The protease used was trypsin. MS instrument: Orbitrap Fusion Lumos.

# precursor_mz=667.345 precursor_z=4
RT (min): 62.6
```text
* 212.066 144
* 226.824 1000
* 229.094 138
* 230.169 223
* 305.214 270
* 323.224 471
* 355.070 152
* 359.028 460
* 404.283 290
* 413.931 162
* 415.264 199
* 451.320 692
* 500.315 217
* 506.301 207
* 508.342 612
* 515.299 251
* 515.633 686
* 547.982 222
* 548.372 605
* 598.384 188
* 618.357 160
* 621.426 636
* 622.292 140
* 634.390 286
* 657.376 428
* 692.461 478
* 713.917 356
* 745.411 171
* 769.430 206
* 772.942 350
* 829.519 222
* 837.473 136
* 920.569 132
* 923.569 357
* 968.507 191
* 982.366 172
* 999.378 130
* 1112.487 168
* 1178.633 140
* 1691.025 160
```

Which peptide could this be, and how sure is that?
NNEFNHENLQLGINEAHALGK(+304.21) (99%)

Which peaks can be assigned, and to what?
212.066 = b(2)-17; 229.094 = b(2); 305.214 = cleaved tag; 415.264 = y(5)^2; 451.320 = y(1); 506.301 = y(7)-18^2; 508.342 = y(2); 515.299 = y(7)^2; 621.426 = y(3); 657.376 = y(10)^2; 692.461 = y(4); 713.917 = y(11)^2; 769.430 = y(12)-17^2; 829.519 = y(5); 982.366 = b(8)-17; 999.378 = b(8); 1112.487 = b(9)